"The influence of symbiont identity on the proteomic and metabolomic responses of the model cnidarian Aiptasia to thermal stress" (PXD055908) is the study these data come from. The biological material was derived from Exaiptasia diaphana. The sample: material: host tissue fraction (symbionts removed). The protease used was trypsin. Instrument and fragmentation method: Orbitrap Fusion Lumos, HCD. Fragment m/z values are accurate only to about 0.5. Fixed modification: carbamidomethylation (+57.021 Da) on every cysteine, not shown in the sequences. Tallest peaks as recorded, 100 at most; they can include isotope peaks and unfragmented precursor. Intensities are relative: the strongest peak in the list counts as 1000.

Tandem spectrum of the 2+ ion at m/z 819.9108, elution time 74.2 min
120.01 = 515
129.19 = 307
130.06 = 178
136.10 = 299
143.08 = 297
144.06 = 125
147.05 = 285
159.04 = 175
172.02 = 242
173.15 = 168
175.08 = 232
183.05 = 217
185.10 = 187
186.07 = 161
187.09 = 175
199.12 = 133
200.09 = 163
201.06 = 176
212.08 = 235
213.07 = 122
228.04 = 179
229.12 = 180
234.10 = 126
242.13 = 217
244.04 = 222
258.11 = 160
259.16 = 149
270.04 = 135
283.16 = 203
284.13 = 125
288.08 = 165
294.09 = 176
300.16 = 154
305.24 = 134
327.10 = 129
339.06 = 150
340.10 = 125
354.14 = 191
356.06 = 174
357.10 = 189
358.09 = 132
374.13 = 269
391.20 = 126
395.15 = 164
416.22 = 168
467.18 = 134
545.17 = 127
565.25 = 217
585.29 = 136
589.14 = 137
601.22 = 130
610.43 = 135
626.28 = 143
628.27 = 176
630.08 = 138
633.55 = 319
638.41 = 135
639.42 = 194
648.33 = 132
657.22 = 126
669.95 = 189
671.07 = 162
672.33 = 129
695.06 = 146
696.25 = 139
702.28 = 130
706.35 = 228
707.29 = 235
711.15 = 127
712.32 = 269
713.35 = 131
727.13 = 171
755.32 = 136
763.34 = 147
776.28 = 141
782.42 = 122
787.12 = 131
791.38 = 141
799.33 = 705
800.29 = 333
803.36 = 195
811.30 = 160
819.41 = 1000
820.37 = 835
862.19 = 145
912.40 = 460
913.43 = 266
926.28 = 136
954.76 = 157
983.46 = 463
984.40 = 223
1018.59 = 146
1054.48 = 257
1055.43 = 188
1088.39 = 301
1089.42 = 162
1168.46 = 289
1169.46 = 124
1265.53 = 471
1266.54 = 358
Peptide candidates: {"NGSDPNAAISFGLTFK": "very strong, 99%"}
Elemental formula: C73H111N19O24; Monoisotopic mass: 1637.8049 Da; Precursor error: +1.3 ppm; Bond coverage: 12 of 15; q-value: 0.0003; Protein match: Aminotransferase class V domain-containing protein (A0A913Y9N0); Position in protein: 135-150
Explained peaks:
  120.01 imm(F)
  147.05 y(1)
  172.02 b(2)
  294.09 y(2)
  356.06 b(4)-H2O
  357.10 b(4)-NH3
  374.13 b(4)
  395.15 y(3)
  565.25 y(5)
  628.27 a(7)
  633.55 y(12)^2+
  712.32 y(6)
  713.35 y(6) isotope
  727.13 b(8)
  799.33 y(7)
  800.29 y(7) isotope
  912.40 y(8)
  913.43 y(8) isotope
  983.46 y(9)
  984.40 y(9) isotope
  1054.48 y(10)
  1055.43 y(10) isotope
  1168.46 y(11)
  1169.46 y(11) isotope
  1265.53 y(12)
  1266.54 y(12) isotope